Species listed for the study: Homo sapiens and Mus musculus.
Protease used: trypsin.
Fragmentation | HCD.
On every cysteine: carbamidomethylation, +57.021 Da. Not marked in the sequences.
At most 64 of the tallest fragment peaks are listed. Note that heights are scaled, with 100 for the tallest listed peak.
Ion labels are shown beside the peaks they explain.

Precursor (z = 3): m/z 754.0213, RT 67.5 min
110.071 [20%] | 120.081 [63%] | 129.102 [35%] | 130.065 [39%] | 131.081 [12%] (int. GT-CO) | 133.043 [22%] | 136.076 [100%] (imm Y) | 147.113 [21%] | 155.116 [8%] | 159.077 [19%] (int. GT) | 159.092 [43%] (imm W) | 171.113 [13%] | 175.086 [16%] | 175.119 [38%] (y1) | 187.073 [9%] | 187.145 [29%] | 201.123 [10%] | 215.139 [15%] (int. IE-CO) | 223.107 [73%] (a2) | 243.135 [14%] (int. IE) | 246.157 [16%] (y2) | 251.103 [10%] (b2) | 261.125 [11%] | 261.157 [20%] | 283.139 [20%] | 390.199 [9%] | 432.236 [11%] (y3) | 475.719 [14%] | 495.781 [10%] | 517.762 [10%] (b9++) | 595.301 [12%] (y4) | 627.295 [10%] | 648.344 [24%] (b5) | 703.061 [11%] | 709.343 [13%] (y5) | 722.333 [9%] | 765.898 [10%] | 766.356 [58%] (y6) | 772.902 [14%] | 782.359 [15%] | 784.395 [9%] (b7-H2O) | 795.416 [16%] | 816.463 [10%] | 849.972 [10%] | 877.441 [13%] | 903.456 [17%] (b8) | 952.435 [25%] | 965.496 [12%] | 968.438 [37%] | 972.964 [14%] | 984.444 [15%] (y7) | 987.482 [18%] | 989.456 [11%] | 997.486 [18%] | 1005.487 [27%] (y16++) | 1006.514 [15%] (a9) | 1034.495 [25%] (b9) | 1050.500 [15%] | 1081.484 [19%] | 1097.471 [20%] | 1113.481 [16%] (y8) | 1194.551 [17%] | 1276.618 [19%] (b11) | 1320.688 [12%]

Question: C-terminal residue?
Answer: Arginine, written R.

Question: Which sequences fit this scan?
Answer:
1. SYQLRPGTMIEW[Dioxidation]GNYWAR | 85%

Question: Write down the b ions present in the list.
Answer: b2, b5, b8, b9 and b11.

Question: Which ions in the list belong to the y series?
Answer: y1, y2, y3, y4, y5, y6, y7, y8 and y16.

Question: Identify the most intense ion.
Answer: The signal at m/z 136.076 is annotated imm Y: the immonium ion of tyrosine.

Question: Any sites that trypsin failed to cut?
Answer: Zero.